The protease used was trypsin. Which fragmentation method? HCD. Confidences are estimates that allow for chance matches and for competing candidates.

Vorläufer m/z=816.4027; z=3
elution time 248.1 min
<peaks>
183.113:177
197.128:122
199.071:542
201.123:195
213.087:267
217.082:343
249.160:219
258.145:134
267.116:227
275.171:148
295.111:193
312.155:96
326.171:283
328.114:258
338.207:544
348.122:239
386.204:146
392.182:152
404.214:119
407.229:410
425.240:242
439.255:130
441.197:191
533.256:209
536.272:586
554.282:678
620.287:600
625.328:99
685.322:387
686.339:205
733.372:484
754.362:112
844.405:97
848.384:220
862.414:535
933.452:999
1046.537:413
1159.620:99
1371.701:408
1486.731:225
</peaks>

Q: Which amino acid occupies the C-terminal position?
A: Lysine (K).

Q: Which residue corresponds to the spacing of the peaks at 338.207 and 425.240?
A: Observed difference: 87.033. Matching residue: serine (S). Residue mass: 87.032.

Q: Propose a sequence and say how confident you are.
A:
#1 (pyro)-QILSEMYIDPDLLAELSEEQK	confident, 99%

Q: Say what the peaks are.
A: [(933.452, "y_8"), (554.282, "b_5"), (620.287, "y_5"), (536.272, "b_5-H2O"), (338.207, "b_3"), (199.071, "SE-H2O internal"), (862.414, "y_7"), (733.372, "y_6"), (1046.537, "y_9"), (407.229, "b_4-H2O"), (1371.701, "y_12"), (685.322, "b_6"), (217.082, "SE internal"), (326.171, "IDP internal"), (213.087, "DP internal"), (328.114, "DPD internal"), (425.240, "b_4"), (348.122, "SEM internal"), (267.116, "MY-CO internal"), (1486.731, "y_13"), (848.384, "b_7"), (533.256, "y_4"), (201.123, "LS internal"), (295.111, "MY internal"), (441.197, "IDPD internal"), (183.113, "LS-H2O internal"), (392.182, "YID internal"), (275.171, "y_2"), (386.204, "y_3-H2O"), (258.145, "y_2-NH3"), (439.255, "PDLL internal"), (197.128, "a_2"), (404.214, "y_3"), (1159.620, "y_10"), (844.405, "y_7-H2O")]

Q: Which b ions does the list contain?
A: b3, b4, b5, b6 and b7.

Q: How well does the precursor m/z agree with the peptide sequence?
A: The mass error is +1.5 ppm, as the calculated m/z is 816.4015.